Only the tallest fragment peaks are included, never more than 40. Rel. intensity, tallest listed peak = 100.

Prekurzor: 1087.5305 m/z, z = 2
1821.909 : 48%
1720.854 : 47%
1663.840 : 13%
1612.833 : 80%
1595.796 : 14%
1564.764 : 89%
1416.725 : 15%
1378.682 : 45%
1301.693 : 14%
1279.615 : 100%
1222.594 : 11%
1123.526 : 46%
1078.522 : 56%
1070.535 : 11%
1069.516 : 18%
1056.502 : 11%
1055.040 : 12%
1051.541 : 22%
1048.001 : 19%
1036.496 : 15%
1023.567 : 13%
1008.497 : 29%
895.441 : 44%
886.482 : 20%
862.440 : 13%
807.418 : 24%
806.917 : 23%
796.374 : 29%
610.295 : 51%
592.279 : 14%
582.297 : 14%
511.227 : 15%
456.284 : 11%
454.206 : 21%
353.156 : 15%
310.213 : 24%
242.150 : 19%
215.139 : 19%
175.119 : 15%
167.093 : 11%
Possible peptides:
1. GTH(cam)TGVWVGVSGSETSEALSR | moderate
2. (cam)-GTHTGVWVGVSGSETSEALSR | very low
The peaks do not settle the modification site.
Explained peaks, taking the likeliest candidate:
- y13, 1279.62
- y15, 1564.76
- parent-H2O²⁺, 1078.52
- b6, 610.30
- y18, 1821.91
- y17, 1720.85
- y11, 1123.53
- y14, 1378.68
- b8, 895.44
- y19²⁺, 1008.50
- b7, 796.37
- b10, 1051.54
- b4, 454.21
- y1, 175.12
- b3, 353.16
- b5, 511.23
- y10, 1036.50
- b6-H2O, 592.28
- a6, 582.30
- y16, 1663.84
- y12, 1222.59

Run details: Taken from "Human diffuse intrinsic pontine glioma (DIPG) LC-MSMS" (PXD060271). The biological source of the sample is Homo sapiens. Sample details: material: cells; extract: anti-Flag immunoprecipitation. Digest: trypsin. Instrument: Q Exactive HF; fragmentation: HCD.